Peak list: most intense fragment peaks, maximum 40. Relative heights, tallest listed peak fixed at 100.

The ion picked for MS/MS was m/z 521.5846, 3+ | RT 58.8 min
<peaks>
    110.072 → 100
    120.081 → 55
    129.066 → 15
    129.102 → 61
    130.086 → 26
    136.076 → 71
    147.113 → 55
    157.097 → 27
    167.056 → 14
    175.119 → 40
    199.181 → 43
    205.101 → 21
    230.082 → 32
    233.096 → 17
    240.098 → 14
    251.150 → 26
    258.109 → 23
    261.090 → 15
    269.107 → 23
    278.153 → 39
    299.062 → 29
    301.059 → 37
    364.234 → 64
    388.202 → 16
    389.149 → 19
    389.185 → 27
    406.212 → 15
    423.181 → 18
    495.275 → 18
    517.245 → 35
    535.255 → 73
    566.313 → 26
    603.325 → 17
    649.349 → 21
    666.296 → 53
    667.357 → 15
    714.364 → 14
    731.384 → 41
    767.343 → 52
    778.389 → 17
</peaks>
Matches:
1) LLHMATETMEQMK (prob. 0.99)
Modified residues: none; Chemical formula: C65H111N17O21S3; Monoisotopic mass: 1561.7303 Da; Mass error: +1.1 ppm; Explained intensity: 69%; Cleavages seen: 10 of 12; Observed mass: 1561.732 Da
Annotated peaks: {"147.113": "y1 +K", "278.153": "y2 +M", "406.212": "y3 +Q", "535.255": "y4 +E", "666.296": "y5 +M", "767.343": "y6 +T", "364.234": "b3 +LLH", "495.275": "b4 +M", "566.313": "b5 +A", "667.357": "b6 +T", "129.102": "y1-H2O", "130.086": "y1-NH3", "388.202": "y3-H2O", "389.185": "y3-NH3", "517.245": "y4-H2O", "649.349": "b6-H2O", "778.389": "b7-H2O", "199.181": "a2", "205.101": "internal TM-CO", "233.096": "internal TM", "240.098": "internal EQ-H2O", "251.150": "internal LH", "258.109": "internal EQ", "261.090": "internal ME", "269.107": "internal HM", "389.149": "internal MEQ", "110.072": "immonium H"}

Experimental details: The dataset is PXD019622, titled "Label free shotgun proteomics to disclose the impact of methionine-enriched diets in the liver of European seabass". The biological source of the sample is Dicentrarchus labrax. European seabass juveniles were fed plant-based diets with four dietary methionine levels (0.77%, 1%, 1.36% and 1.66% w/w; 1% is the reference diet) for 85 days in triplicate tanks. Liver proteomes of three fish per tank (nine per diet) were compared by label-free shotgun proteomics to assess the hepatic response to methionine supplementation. Sample details: material: liver; time: 85 days of feeding. Cleaved with trypsin. Instrument | Q Exactive.